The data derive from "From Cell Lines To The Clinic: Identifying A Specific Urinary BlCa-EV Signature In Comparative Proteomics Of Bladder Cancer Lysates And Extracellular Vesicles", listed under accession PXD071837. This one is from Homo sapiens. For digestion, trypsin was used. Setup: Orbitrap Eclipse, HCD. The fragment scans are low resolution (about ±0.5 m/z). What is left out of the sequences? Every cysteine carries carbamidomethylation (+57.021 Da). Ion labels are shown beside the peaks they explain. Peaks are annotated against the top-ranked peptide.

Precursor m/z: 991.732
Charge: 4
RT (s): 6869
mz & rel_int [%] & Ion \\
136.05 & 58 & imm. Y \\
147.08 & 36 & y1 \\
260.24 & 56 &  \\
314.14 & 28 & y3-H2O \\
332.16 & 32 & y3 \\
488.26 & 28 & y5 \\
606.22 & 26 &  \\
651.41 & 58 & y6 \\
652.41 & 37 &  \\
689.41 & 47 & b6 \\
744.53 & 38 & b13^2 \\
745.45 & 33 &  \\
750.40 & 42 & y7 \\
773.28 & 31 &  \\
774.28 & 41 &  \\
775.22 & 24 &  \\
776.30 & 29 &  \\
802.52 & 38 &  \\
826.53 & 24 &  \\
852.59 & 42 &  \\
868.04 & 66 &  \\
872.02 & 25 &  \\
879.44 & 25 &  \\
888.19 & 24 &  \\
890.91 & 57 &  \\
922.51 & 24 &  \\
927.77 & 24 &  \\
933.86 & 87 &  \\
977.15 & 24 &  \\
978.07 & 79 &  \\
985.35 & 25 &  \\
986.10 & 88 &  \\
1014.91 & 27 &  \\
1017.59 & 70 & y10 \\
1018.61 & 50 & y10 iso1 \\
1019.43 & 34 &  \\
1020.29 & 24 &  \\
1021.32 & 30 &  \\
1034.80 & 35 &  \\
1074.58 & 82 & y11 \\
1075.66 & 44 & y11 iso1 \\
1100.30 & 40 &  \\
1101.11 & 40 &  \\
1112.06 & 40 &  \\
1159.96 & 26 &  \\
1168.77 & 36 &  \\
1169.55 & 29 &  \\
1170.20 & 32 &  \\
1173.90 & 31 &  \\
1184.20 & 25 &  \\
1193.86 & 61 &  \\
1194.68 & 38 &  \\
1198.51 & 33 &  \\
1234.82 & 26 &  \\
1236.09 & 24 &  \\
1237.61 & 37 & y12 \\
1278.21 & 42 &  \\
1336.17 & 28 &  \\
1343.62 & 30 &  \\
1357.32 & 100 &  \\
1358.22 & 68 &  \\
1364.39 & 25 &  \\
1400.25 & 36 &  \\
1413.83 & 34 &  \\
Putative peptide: YMGSHIPESPLQFYVNYPNSGSVSAYGPGLVYGVANK picked at isotope +1 (favoured, 80%) or YMGSHIPESPLQFYVN[Deamidated]YPNSGSVSAYGPGLVYGVANK (outside chance, 5%)